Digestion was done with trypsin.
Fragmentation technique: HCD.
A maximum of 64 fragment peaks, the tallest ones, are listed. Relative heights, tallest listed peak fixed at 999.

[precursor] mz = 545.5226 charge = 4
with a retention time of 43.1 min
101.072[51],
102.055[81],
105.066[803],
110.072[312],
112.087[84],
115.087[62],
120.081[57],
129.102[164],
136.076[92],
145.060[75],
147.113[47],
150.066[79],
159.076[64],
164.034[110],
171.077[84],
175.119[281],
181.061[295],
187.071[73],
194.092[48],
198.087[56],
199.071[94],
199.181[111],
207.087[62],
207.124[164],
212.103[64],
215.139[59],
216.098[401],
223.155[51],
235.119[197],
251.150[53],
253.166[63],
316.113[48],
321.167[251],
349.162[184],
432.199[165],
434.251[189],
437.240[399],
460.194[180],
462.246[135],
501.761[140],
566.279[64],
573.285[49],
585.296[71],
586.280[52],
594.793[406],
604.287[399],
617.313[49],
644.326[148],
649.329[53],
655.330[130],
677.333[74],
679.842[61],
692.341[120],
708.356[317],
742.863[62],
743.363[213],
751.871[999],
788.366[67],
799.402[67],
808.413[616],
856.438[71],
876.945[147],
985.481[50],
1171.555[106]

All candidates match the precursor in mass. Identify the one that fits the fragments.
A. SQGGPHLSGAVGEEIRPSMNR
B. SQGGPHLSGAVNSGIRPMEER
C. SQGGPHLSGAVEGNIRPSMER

Answer: A
Matches among the b and y ions: 16 for A, 12 for B and 13 for C.

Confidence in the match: almost certain
Fragment assignments: 175.119 is y1+, 604.287 is y5+, 437.240 is y7++, 501.761 is y8++, 566.279 is y9++, 594.793 is y10++, 644.326 is y11++, 679.842 is y12++, 708.356 is y13++, 751.871 is y14++, 808.413 is y15++, 876.945 is y16++, 617.313 is y17+++, 655.330 is y19+++, 216.098 is b2+, 677.333 is b7+, 586.280 is y5-H2O+, 743.363 is y6-NH3+, 856.438 is y7-NH3+, 985.481 is y8-NH3+, 1171.555 is y10-NH3+, 742.863 is y14-H2O++, 799.402 is y15-H2O++, 198.087 is b2-H2O+, 199.071 is b2-NH3+, 145.060 is internal SG, 159.076 is internal GE-CO, 187.071 is internal GE, 207.124 is internal PH-CO, 212.103 is internal GGP, 223.155 is internal HL-CO, 235.119 is internal PH, 251.150 is internal HL, 316.113 is internal GEE, 349.162 is internal GGPH, 101.072 is Q immonium, 102.055 is E immonium, 110.072 is H immonium, 112.087 is R-NH3 immonium